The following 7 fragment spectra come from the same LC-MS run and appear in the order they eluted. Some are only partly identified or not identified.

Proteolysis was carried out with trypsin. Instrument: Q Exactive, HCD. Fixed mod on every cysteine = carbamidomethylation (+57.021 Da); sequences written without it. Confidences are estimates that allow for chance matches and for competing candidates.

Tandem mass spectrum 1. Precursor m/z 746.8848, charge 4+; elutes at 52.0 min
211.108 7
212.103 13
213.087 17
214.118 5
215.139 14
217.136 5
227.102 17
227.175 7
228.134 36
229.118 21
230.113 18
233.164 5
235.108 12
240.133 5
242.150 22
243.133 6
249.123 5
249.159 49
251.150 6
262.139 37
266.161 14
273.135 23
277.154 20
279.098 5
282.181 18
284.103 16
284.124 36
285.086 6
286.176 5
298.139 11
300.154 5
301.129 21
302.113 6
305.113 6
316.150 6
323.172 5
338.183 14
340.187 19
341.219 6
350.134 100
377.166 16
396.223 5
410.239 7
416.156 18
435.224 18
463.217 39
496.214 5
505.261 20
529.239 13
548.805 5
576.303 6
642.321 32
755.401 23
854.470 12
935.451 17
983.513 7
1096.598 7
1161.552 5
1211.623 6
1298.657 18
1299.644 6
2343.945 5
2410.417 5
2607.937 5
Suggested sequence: GEYIINWDPALQTALSDIEVIHKDDK via the M+1 peak
Confidence: probable
Measured neutral mass: 2983.510 Da (M+1 peak)
Identified fragments:
211.108 7 n/a
212.103 13 n/a
213.087 17 n/a
214.118 5 n/a
215.139 14 n/a
217.136 5 n/a
227.102 17 n/a
227.175 7 n/a
228.134 36 n/a
229.118 21 n/a
230.113 18 n/a
233.164 5 n/a
235.108 12 n/a
240.133 5 n/a
242.150 22 n/a
243.133 6 n/a
249.123 5 n/a
249.159 49 n/a
251.150 6 n/a
262.139 37 y2
266.161 14 n/a
273.135 23 n/a
277.154 20 n/a
279.098 5 n/a
282.181 18 int PAL
284.103 16 n/a
284.124 36 int DPA
285.086 6 n/a
286.176 5 int TAL
298.139 11 int LSD-H2O
300.154 5 n/a
301.129 21 n/a
302.113 6 n/a
305.113 6 n/a
316.150 6 int LSD
323.172 5 n/a
338.183 14 n/a
340.187 19 n/a
341.219 6 int IIN
350.134 100 b3
377.166 16 y3
396.223 5 n/a
410.239 7 int PALQ
416.156 18 int NWD
435.224 18 a4
463.217 39 b4
496.214 5 int HKDD
505.261 20 y4
529.239 13 int INWD
548.805 5 y9²⁺
576.303 6 b5
642.321 32 y5
755.401 23 y6
854.470 12 y7
935.451 17 n/a
983.513 7 y8
1096.598 7 y9
1161.552 5 n/a
1211.623 6 y10
1298.657 18 y11
1299.644 6 n/a
2343.945 5 n/a
2410.417 5 n/a
2607.937 5 n/a

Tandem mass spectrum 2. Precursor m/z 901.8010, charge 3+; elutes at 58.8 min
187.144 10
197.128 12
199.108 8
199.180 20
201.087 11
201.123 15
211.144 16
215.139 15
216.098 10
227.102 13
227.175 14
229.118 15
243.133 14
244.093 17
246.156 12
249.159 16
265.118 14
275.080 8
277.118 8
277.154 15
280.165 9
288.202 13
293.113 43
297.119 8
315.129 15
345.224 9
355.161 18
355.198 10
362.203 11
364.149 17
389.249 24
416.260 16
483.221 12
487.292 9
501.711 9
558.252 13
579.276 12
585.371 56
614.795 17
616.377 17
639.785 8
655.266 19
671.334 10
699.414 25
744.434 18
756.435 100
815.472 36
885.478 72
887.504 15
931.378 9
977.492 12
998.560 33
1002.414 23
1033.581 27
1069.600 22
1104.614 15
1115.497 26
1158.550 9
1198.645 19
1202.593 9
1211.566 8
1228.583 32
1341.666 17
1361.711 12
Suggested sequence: ILPEQQGDFEALYEALEGNPVTIR via the M+1 peak
Confidence: confident
Measured neutral mass: 2702.381 Da (M+1 peak)
Identified fragments:
187.144 10 n/a
197.128 12 n/a
199.108 8 n/a
199.180 20 a2
201.087 11 n/a
201.123 15 n/a
211.144 16 n/a
215.139 15 n/a
216.098 10 n/a
227.102 13 n/a
227.175 14 b2
229.118 15 n/a
243.133 14 n/a
244.093 17 n/a
246.156 12 n/a
249.159 16 n/a
265.118 14 n/a
275.080 8 n/a
277.118 8 n/a
277.154 15 n/a
280.165 9 n/a
288.202 13 y2
293.113 43 n/a
297.119 8 n/a
315.129 15 n/a
345.224 9 n/a
355.161 18 int PEQ
355.198 10 n/a
362.203 11 n/a
364.149 17 int YEA
389.249 24 y3
416.260 16 n/a
483.221 12 int PEQQ
487.292 9 n/a
501.711 9 n/a
558.252 13 n/a
579.276 12 n/a
585.371 56 y5
614.795 17 n/a
616.377 17 n/a
639.785 8 n/a
655.266 19 int PEQQGD
671.334 10 n/a
699.414 25 y6
744.434 18 n/a
756.435 100 y7
815.472 36 n/a
885.478 72 y8
887.504 15 n/a
931.378 9 n/a
977.492 12 n/a
998.560 33 y9
1002.414 23 n/a
1033.581 27 n/a
1069.600 22 y10
1104.614 15 n/a
1115.497 26 n/a
1158.550 9 n/a
1198.645 19 y11
1202.593 9 n/a
1211.566 8 b11-NH3
1228.583 32 b11
1341.666 17 b12
1361.711 12 y12

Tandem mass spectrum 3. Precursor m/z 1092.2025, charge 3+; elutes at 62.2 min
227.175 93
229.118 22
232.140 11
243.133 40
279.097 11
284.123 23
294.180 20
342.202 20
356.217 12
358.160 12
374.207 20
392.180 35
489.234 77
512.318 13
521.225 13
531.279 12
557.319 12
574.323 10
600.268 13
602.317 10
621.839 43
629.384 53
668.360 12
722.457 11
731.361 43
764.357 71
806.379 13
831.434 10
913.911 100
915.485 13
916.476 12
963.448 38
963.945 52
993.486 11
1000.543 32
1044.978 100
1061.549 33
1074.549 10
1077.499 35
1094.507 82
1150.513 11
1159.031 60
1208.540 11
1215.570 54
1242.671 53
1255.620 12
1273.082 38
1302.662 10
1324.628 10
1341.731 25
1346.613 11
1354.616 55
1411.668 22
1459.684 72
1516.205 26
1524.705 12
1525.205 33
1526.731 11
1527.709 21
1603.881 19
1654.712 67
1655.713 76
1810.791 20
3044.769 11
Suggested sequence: ILEPIYDLEVYVPADYM[+15.9949]GDVMSDLQGRR via the M+1 peak
Confidence: possible
Could also be: ILEPIYDLEVYVP[+15.9949]ADYMGDVMSDLQGRR via the M+1 peak - unlikely
The site of the modification is ambiguous.
Measured neutral mass: 3273.586 Da (M+1 peak)
Identified fragments under the best match:
227.175 93 b2
229.118 22 int DL
232.140 11 n/a
243.133 40 int LE
279.097 11 int YD
284.123 23 int PAD
294.180 20 n/a
342.202 20 int LEV
356.217 12 b3
358.160 12 int DLE
374.207 20 int PIY
392.180 35 int IYD
489.234 77 int PIYD
512.318 13 n/a
521.225 13 int YDLE
531.279 12 y9²⁺
557.319 12 n/a
574.323 10 n/a
600.268 13 n/a
602.317 10 int PIYDL
621.839 43 n/a
629.384 53 y5
668.360 12 n/a
722.457 11 n/a
731.361 43 int PIYDLE
764.357 71 n/a
806.379 13 n/a
831.434 10 y7
913.911 100 y16²⁺
915.485 13 n/a
916.476 12 n/a
963.448 38 y17²⁺
963.945 52 y17²⁺ iso1
993.486 11 n/a
1000.543 32 n/a
1044.978 100 y18²⁺
1061.549 33 y9
1074.549 10 n/a
1077.499 35 n/a
1094.507 82 y19²⁺
1150.513 11 y20-NH3²⁺
1159.031 60 y20²⁺
1208.540 11 n/a
1215.570 54 y21²⁺
1242.671 53 n/a
1255.620 12 n/a
1273.082 38 y22²⁺
1302.662 10 n/a
1324.628 10 n/a
1341.731 25 n/a
1346.613 11 n/a
1354.616 55 y23²⁺
1411.668 22 n/a
1459.684 72 y25²⁺
1516.205 26 n/a
1524.705 12 n/a
1525.205 33 n/a
1526.731 11 n/a
1527.709 21 n/a
1603.881 19 n/a
1654.712 67 n/a
1655.713 76 n/a
1810.791 20 n/a
3044.769 11 n/a

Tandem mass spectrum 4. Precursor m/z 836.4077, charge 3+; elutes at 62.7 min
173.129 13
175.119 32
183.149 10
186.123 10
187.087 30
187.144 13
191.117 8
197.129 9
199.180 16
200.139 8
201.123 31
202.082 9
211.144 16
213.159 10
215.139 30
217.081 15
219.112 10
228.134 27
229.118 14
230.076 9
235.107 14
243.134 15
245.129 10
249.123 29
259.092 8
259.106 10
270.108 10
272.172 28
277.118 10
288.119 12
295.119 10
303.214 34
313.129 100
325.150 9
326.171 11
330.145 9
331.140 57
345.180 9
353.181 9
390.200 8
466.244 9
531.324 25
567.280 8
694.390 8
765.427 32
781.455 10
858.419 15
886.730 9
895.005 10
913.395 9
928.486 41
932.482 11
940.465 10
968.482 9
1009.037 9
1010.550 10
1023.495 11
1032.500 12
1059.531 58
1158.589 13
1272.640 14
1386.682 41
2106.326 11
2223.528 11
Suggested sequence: GSWIEFATDINNVMYAYIDRK via the M+1 peak
Confidence: confident
Measured neutral mass: 2506.201 Da (M+1 peak)
Identified fragments:
173.129 13 n/a
175.119 32 n/a
183.149 10 n/a
186.123 10 n/a
187.087 30 n/a
187.144 13 n/a
191.117 8 int FA-CO
197.129 9 n/a
199.180 16 n/a
200.139 8 int IN-CO
201.123 31 int DI-CO
202.082 9 n/a
211.144 16 n/a
213.159 10 n/a
215.139 30 int IE-CO
217.081 15 int TD
219.112 10 int FA
228.134 27 int IN
229.118 14 int DI
230.076 9 n/a
235.107 14 int YA
243.134 15 int IE
245.129 10 n/a
249.123 29 int EF-CO
259.092 8 n/a
259.106 10 int EF-H2O
270.108 10 int ATD-H2O
272.172 28 n/a
277.118 10 int EF
288.119 12 int ATD
295.119 10 n/a
303.214 34 y2
313.129 100 b3-H2O
325.150 9 n/a
326.171 11 n/a
330.145 9 n/a
331.140 57 b3
345.180 9 n/a
353.181 9 n/a
390.200 8 int IEF
466.244 9 n/a
531.324 25 y4
567.280 8 n/a
694.390 8 y5
765.427 32 y6
781.455 10 n/a
858.419 15 y14²⁺
886.730 9 n/a
895.005 10 n/a
913.395 9 n/a
928.486 41 y7
932.482 11 n/a
940.465 10 n/a
968.482 9 n/a
1009.037 9 n/a
1010.550 10 n/a
1023.495 11 y17-NH3²⁺
1032.500 12 n/a
1059.531 58 y8
1158.589 13 y9
1272.640 14 y10
1386.682 41 y11
2106.326 11 n/a
2223.528 11 n/a

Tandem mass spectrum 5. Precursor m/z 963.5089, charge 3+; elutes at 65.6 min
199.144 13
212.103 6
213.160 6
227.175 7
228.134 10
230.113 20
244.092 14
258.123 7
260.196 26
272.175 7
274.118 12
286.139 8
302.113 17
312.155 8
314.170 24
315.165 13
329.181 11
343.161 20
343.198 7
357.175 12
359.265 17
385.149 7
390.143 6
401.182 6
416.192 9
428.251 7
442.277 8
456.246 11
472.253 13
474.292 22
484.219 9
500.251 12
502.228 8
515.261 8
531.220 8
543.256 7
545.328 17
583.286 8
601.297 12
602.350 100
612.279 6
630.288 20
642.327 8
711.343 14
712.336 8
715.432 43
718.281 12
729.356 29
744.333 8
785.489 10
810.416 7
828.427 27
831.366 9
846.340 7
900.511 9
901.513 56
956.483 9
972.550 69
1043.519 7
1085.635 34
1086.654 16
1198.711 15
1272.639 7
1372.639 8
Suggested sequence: VVDWTQVQSGPSCTQILAWLGAEVIK via the M+3 peak
Confidence: probable
Measured neutral mass: 2887.505 Da (M+3 peak)
Identified fragments:
199.144 13 b2
212.103 6 n/a
213.160 6 n/a
227.175 7 n/a
228.134 10 n/a
230.113 20 n/a
244.092 14 n/a
258.123 7 n/a
260.196 26 y2
272.175 7 n/a
274.118 12 n/a
286.139 8 n/a
302.113 17 n/a
312.155 8 n/a
314.170 24 b3
315.165 13 int VQS
329.181 11 int TQV
343.161 20 n/a
343.198 7 int TQI
357.175 12 int GAEV
359.265 17 y3
385.149 7 n/a
390.143 6 int CTQ
401.182 6 int VDW
416.192 9 int WTQ
428.251 7 n/a
442.277 8 n/a
456.246 11 n/a
472.253 13 a4
474.292 22 n/a
484.219 9 n/a
500.251 12 b4
502.228 8 int VDWT
515.261 8 int WTQV
531.220 8 int DWTQ
543.256 7 n/a
545.328 17 n/a
583.286 8 b5-H2O
601.297 12 b5
602.350 100 n/a
612.279 6 n/a
630.288 20 n/a
642.327 8 n/a
711.343 14 b6-H2O
712.336 8 b6-NH3
715.432 43 n/a
718.281 12 n/a
729.356 29 b6
744.333 8 n/a
785.489 10 n/a
810.416 7 b7-H2O
828.427 27 b7
831.366 9 n/a
846.340 7 n/a
900.511 9 n/a
901.513 56 n/a
956.483 9 b8
972.550 69 n/a
1043.519 7 b9
1085.635 34 n/a
1086.654 16 n/a
1198.711 15 n/a
1272.639 7 n/a
1372.639 8 n/a

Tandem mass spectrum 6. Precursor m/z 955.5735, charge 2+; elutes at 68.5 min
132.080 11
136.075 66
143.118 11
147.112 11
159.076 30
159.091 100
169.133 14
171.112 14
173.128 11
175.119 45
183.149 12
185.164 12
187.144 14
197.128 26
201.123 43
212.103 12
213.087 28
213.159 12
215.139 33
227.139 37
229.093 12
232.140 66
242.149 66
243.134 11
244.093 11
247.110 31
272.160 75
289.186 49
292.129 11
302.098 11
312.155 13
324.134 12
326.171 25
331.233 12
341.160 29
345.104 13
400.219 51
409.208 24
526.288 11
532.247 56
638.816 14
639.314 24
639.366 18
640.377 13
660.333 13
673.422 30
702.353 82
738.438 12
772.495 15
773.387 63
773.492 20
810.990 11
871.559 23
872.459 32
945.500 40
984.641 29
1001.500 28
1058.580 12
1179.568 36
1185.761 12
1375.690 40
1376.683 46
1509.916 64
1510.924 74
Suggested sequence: TGLQPDLTVLVVTLQALK via the M+1 peak
Confidence: confident
Measured neutral mass: 1909.132 Da (M+1 peak)
Identified fragments:
132.080 11 n/a
136.075 66 n/a
143.118 11 n/a
147.112 11 y1
159.076 30 b2
159.091 100 n/a
169.133 14 n/a
171.112 14 n/a
173.128 11 n/a
175.119 45 n/a
183.149 12 n/a
185.164 12 n/a
187.144 14 n/a
197.128 26 n/a
201.123 43 n/a
212.103 12 n/a
213.087 28 n/a
213.159 12 n/a
215.139 33 n/a
227.139 37 n/a
229.093 12 n/a
232.140 66 n/a
242.149 66 n/a
243.134 11 n/a
244.093 11 n/a
247.110 31 n/a
272.160 75 b3
289.186 49 n/a
292.129 11 n/a
302.098 11 n/a
312.155 13 n/a
324.134 12 n/a
326.171 25 n/a
331.233 12 y3
341.160 29 n/a
345.104 13 n/a
400.219 51 b4
409.208 24 n/a
526.288 11 n/a
532.247 56 n/a
638.816 14 n/a
639.314 24 n/a
639.366 18 n/a
640.377 13 n/a
660.333 13 n/a
673.422 30 y6
702.353 82 n/a
738.438 12 n/a
772.495 15 y7
773.387 63 n/a
773.492 20 y7 iso1
810.990 11 n/a
871.559 23 y8
872.459 32 n/a
945.500 40 n/a
984.641 29 y9
1001.500 28 n/a
1058.580 12 n/a
1179.568 36 n/a
1185.761 12 n/a
1375.690 40 n/a
1376.683 46 n/a
1509.916 64 y14
1510.924 74 y14 iso1

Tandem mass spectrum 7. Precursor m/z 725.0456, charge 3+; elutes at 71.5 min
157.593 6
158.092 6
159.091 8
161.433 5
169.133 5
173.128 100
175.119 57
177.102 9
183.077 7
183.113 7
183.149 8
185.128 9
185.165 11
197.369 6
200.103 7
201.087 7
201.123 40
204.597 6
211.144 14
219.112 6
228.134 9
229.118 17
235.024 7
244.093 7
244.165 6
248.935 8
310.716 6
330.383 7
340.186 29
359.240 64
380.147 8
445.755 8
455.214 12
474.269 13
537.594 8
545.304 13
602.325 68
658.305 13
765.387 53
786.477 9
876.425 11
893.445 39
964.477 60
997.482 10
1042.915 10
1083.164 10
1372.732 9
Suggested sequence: SLGN[+0.9840]GIDPLEVIAQYGADALR
Confidence: probable
Source protein: Valine--tRNA ligase (valS, A0A844DS29); Location: 553-573; Measured neutral mass: 2172.115 Da
Identified fragments:
157.593 6 n/a
158.092 6 y1-NH3
159.091 8 n/a
161.433 5 n/a
169.133 5 n/a
173.128 100 a2
175.119 57 y1
177.102 9 n/a
183.077 7 n/a
183.113 7 b2-H2O
183.149 8 int PL-CO
185.128 9 int IA
185.165 11 n/a
197.369 6 n/a
200.103 7 int AQ
201.087 7 n/a
201.123 40 b2
204.597 6 n/a
211.144 14 int PL
219.112 6 n/a
228.134 9 n/a
229.118 17 int ID
235.024 7 n/a
244.093 7 int GAD
244.165 6 n/a
248.935 8 n/a
310.716 6 n/a
330.383 7 n/a
340.186 29 int PLE
359.240 64 y3
380.147 8 n/a
445.755 8 n/a
455.214 12 int DPLE
474.269 13 y4
537.594 8 n/a
545.304 13 y5
602.325 68 y6
658.305 13 b7
765.387 53 y7
786.477 9 n/a
876.425 11 y8-NH3
893.445 39 y8
964.477 60 y9
997.482 10 b10
1042.915 10 n/a
1083.164 10 n/a
1372.732 9 n/a